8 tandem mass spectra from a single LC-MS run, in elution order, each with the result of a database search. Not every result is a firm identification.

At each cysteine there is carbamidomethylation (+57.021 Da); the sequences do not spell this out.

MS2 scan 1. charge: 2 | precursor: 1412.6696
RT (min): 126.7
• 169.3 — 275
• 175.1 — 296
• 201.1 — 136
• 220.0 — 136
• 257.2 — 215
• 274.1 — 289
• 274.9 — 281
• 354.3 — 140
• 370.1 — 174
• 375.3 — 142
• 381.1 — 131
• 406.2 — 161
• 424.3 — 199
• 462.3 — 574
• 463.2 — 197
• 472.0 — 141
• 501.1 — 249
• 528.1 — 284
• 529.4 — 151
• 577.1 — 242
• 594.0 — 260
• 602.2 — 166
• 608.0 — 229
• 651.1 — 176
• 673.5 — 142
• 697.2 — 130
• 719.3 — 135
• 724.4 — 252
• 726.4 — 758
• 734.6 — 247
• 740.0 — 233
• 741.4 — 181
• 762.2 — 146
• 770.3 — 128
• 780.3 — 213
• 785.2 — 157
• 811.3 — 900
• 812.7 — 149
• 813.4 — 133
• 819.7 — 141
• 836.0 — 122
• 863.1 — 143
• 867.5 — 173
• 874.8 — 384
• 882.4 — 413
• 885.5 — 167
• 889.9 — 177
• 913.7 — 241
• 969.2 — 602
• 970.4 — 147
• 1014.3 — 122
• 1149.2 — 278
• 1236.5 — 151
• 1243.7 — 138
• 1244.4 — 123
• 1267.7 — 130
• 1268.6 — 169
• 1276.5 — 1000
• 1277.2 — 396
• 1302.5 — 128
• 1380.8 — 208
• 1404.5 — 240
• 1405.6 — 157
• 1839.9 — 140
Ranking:
1. WSPTGPATSNPNSNIM[+15.9949]LASASFDSTVR: 99%
Modified residues: oxidation on M16
Share of listed intensity explained: 45%
Bond coverage: 14 of 26
Protein: F-box-like/WD repeat-containing protein TBL1X (Tbl1x, Q9QXE7)
Peak identities: 175.1 y1; 257.2 y2-NH3; 274.1 y2 or b2; 375.3 y3; 462.3 y4; 463.2 y4 isotope; 472.0 b4; 501.1 a5; 529.4 b5; 577.1 y5; 697.2 b7; 724.4 y6; 770.3 a8; 780.3 b8-H2O; 811.3 y7; 867.5 b9-H2O; 882.4 y8; 885.5 b9; 913.7 y17 2+; 969.2 y9; 970.4 y9 isotope; 1276.5 y25 2+

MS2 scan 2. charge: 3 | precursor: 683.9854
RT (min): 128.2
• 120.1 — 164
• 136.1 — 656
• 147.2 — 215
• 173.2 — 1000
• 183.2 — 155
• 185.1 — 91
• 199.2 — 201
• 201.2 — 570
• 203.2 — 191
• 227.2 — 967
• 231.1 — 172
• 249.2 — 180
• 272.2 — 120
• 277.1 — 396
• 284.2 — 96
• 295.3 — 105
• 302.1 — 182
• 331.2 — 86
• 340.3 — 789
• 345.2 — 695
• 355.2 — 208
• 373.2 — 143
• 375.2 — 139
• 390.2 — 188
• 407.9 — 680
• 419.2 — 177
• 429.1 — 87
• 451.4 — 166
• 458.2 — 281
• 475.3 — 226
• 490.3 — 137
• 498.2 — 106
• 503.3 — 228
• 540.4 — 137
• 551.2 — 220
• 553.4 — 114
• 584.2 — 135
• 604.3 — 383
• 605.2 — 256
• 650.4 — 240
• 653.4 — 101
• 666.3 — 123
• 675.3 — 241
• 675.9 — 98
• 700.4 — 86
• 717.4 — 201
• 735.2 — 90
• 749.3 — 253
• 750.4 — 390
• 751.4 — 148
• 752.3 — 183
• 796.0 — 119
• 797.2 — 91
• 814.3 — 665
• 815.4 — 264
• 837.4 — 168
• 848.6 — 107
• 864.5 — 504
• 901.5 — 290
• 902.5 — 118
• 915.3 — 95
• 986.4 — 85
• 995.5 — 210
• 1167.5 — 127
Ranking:
1. TEFNLM[+15.9949]YAYSPLNAM[+15.9949]PR: 99%
Modified residues: oxidation on M6 and oxidation on M15
Share of listed intensity explained: 31%
Bond coverage: 11 of 16
Protein: Histone-lysine N-methyltransferase SETD5 (Setd5, Q5XJV7)
Peak identities: 120.1 imm F; 136.1 imm Y; 203.2 a2; 231.1 b2; 272.2 y2; 407.9 y7 2+; 419.2 y3; 451.4 y8 2+; 490.3 y4; 604.3 y5; 700.4 y6-NH3; 717.4 y6; 735.2 b6-NH3; 752.3 b6; 814.3 y7; 815.4 y7 isotope; 901.5 y8; 902.5 y8 isotope; 915.3 b7; 986.4 b8

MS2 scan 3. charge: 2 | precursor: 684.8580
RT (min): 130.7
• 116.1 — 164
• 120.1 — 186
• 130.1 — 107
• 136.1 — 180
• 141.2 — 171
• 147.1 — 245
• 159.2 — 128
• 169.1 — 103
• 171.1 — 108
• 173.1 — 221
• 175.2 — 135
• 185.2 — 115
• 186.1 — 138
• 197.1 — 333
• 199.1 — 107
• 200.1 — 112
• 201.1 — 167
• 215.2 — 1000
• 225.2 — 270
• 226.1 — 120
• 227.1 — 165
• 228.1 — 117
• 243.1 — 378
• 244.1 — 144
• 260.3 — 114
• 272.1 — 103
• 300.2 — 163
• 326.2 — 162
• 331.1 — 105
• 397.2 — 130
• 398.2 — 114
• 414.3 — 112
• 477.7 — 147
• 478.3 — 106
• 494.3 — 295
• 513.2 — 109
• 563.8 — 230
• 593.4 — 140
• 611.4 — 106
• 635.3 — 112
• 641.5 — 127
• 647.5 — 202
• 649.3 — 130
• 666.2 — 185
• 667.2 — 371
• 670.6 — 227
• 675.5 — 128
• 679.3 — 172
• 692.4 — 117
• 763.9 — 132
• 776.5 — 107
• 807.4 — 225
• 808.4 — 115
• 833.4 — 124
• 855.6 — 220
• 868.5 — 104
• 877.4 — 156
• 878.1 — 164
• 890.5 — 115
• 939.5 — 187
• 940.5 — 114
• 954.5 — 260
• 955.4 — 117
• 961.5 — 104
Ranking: unidentified

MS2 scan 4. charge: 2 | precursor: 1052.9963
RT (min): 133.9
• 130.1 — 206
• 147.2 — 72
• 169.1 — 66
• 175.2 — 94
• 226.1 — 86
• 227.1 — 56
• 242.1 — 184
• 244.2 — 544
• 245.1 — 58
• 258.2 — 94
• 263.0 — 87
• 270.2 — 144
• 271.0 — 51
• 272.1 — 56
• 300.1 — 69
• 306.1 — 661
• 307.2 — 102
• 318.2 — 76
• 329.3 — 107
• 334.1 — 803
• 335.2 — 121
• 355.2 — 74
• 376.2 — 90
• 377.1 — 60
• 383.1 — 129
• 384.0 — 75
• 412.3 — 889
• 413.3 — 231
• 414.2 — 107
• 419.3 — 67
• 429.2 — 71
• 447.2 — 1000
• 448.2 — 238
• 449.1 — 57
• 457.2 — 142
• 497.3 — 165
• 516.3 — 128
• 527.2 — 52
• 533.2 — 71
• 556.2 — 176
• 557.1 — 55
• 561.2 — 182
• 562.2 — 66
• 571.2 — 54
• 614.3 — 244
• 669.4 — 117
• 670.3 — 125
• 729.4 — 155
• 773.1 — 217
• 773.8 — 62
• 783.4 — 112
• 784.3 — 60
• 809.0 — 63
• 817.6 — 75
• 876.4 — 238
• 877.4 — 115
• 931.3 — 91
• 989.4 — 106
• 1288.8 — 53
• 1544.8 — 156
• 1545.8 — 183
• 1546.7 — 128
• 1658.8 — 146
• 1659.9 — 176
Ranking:
1. M[+15.9949]WINPCAQVIFDSDPAPK: 99%
Modified residues: oxidation on M1
Share of listed intensity explained: 66%
Bond coverage: 9 of 17
Protein: RNA polymerase II-associated factor 1 homolog (Paf1, Q8K2T8)
Peak identities: 130.1 y1-NH3; 147.2 y1; 226.1 y2-H2O; 244.2 y2; 306.1 a2; 334.1 b2; 412.3 y4; 413.3 y4 isotope; 419.3 a3; 429.2 b3-H2O; 447.2 b3; 448.2 b3 isotope; 533.2 a4; 561.2 b4; 562.2 b4 isotope; 614.3 y6; 729.4 y7; 773.1 y14 2+; 876.4 y8; 877.4 y8 isotope; 989.4 y9 or a8; 1544.8 y14; 1545.8 y14 isotope; 1658.8 y15; 1659.9 y15 isotope

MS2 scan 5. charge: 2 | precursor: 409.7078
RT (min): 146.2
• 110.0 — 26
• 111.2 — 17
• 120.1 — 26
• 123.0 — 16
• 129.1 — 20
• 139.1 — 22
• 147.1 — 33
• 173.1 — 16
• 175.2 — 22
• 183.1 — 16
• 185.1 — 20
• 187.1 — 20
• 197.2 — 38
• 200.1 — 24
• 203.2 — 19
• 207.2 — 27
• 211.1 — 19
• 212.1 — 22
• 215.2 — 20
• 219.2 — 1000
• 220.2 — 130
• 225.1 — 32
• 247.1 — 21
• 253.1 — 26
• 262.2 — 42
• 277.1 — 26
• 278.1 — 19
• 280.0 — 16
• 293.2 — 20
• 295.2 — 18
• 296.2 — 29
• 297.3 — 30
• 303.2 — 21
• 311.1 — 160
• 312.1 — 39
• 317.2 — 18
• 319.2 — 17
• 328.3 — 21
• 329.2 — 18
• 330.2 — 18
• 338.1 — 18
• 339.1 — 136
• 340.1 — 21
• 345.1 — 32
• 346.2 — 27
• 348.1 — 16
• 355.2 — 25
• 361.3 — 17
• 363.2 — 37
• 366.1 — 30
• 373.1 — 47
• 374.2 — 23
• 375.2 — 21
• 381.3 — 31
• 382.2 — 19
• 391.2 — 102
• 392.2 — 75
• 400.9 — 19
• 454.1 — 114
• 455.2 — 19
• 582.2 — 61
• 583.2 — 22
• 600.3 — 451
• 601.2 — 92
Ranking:
1. MSPGDLAK: 85%
2. other: 15%
Modified residues: none
Share of listed intensity explained: 43%
Bond coverage: 3 of 7
Protein: E3 ubiquitin-protein ligase LRSAM1 (Lrsam1, Q80ZI6)
Peak identities: 147.1 y1; 219.2 b2; 345.1 a4; 373.1 b4; 600.3 y6

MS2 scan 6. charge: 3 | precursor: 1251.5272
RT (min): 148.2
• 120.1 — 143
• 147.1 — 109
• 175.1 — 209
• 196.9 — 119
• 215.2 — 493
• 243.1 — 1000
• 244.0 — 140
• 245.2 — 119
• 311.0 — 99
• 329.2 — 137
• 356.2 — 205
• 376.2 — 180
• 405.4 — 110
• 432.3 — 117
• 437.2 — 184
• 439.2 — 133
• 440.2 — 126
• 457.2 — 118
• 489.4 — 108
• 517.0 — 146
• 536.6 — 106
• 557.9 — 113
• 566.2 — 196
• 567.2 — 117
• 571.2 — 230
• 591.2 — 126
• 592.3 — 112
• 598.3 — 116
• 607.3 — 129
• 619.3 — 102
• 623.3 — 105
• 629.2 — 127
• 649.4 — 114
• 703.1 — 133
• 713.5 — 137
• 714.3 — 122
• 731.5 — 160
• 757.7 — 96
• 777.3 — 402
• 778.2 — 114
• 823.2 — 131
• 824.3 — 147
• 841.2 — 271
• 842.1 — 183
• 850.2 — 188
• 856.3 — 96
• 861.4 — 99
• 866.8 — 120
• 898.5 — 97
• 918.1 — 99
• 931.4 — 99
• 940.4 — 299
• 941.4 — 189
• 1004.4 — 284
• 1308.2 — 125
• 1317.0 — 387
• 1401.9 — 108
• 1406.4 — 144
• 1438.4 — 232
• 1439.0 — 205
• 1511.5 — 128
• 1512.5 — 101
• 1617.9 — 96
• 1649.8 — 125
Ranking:
1. LEITNCFPFPQHTEDDADFDEVQYQM[+15.9949]EMMR: 85%
2. other: 15%
Modified residues: oxidation on M26
Share of listed intensity explained: 43%
Bond coverage: 11 of 29
Protein: Eukaryotic translation initiation factor 3 subunit H (Eif3h, Q91WK2)
Peak identities: 120.1 imm F; 175.1 y1; 215.2 a2; 243.1 b2; 356.2 b3; 437.2 y3; 439.2 b4-H2O; 457.2 b4; 566.2 y4; 571.2 b5; 731.5 b6; 823.2 y6-H2O; 824.3 y6-NH3; 841.2 y6; 842.1 y6 isotope; 861.4 b7-NH3; 1004.4 y7; 1438.4 y23 2+; 1511.5 y24 2+ or b25-H2O 2+; 1649.8 b27-H2O 2+

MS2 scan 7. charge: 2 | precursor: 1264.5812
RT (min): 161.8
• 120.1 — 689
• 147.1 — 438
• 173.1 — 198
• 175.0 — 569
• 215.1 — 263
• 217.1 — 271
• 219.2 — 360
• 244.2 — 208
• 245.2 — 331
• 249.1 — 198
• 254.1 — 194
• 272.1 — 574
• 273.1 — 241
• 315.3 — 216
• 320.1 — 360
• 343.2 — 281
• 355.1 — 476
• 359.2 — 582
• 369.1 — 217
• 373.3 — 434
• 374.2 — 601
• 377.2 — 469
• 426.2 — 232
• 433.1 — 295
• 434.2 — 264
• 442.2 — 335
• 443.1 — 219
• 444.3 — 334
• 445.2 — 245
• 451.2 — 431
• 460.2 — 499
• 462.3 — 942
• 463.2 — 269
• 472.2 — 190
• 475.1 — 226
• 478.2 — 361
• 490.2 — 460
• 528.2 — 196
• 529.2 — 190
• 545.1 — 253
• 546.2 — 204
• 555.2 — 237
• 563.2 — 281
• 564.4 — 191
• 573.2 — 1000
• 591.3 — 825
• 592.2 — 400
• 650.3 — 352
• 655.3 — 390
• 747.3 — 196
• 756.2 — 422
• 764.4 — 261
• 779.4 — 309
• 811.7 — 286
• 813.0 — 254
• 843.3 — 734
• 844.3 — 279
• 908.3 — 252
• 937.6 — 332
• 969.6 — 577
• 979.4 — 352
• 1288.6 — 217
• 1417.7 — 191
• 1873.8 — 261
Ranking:
1. FATGITPFEFENMAESTGM[+15.9949]YLR: 99%
Modified residues: oxidation on M19
Share of listed intensity explained: 43%
Bond coverage: 12 of 21
Protein: Zinc finger CCHC domain-containing protein 8 (Zcchc8, Q9CYA6)
Peak identities: 175.0 y1; 219.2 b2; 320.1 b3; 359.2 b4-H2O; 377.2 b4; 451.2 y3; 462.3 a5; 472.2 b5-H2O; 490.2 b5; 563.2 a6; 573.2 b6-H2O; 591.3 b6; 592.2 b6 isotope; 655.3 y5; 756.2 y6; 843.3 y7; 844.3 y7 isotope; 969.6 y16 2+; 1288.6 y11; 1417.7 y12; 1873.8 b17

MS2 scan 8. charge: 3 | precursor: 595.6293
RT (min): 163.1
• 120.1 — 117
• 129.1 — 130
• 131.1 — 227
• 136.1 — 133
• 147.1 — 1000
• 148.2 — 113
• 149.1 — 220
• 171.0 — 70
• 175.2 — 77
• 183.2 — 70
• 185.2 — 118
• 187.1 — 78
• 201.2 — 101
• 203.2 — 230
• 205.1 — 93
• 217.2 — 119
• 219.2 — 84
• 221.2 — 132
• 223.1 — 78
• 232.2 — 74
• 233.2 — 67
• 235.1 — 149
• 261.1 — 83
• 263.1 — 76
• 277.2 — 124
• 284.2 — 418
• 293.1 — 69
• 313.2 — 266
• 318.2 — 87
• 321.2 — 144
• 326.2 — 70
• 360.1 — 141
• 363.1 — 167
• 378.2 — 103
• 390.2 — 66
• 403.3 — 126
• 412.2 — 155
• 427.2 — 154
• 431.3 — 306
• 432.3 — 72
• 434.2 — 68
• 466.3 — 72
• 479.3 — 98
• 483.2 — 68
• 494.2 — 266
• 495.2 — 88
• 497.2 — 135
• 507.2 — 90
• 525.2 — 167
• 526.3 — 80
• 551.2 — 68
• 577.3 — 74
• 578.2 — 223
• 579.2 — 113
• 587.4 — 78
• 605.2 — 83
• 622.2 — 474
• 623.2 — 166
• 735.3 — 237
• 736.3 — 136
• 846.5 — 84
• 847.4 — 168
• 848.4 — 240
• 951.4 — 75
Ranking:
1. YVDFPITDVLQMMGR: 99%
Modified residues: none
Share of listed intensity explained: 29%
Bond coverage: 8 of 14
Protein: Activating signal cointegrator 1 complex subunit 3 (Ascc3, E9PZJ8)
Peak identities: 120.1 imm F; 136.1 imm Y; 175.2 y1; 232.2 y2; 235.1 a2; 263.1 b2; 360.1 b3-H2O; 363.1 y3; 378.2 b3; 466.3 y8-H2O 2+; 494.2 y4; 495.2 y4 isotope; 497.2 a4; 507.2 b4-H2O; 525.2 b4; 605.2 y5-NH3 or b5-NH3; 622.2 y5 or b5; 735.3 y6 or b6; 951.4 b8

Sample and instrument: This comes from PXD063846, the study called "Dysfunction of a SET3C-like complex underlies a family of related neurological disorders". Sample origin: Mus musculus. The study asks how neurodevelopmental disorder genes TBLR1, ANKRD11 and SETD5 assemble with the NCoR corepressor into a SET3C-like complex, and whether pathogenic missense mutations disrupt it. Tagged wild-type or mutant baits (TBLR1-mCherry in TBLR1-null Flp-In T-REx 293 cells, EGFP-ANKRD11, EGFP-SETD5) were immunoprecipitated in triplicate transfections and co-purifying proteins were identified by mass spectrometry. Peptides were generated by digestion with trypsin. The peptide ions were fragmented by HCD. The fragment scans are low resolution (about ±0.5 m/z).